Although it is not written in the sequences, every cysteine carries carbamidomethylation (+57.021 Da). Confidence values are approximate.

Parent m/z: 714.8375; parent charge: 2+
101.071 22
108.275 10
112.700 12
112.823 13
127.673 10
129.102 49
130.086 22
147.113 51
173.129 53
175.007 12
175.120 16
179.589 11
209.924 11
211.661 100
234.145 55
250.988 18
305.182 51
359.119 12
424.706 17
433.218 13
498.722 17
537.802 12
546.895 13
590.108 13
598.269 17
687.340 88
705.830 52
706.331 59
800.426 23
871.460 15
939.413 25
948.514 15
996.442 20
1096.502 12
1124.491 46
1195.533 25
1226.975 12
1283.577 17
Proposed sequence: RFEAFGCAGQASK [almost certain, 99%]
Modified residues: only the fixed ones | Molecular formula: C61H93N19O19S | Theoretical neutral mass: 1427.6616 Da | Intensity explained: 52% | Cleavages seen: 6 of 12 | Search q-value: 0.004 | Protein: Fructose-bisphosphate aldolase, plasmid (cbbAP, Q59101) | Position in protein: 319-331 | Protein's organism: Cupriavidus necator | Precursor neutral mass: 1427.660 Da | Specificity: one end was not made by the enzyme | Order taken from the database: R1-E3, A4-A8
Annotated peaks: 706.331: precursor-17^2, 234.145: y2, 705.830: precursor-18^2, 305.182: y3, 147.113: y1, 129.102: y1-18, 1124.491: b10, 1195.533: b11, 939.413: b8, 130.086: y1-17, 101.071: immonium Q, 996.442: b9, 598.269: b11^2, 498.722: b9^2, 433.218: b3, 1096.502: a10

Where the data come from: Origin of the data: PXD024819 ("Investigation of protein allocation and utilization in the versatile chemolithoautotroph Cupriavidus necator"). Species: Cupriavidus necator H16. Experimental condition: strain: H16 (DSM 428); genome: GCA_000009285.2; material: whole cells; setting: chemostat steady state; medium: minimal medium, ammonium limitation (fructose carbon source); dilution rate: 0.25 per hour. Proteolytic enzyme: trypsin. Spectra were recorded on Q Exactive HF using HCD fragmentation.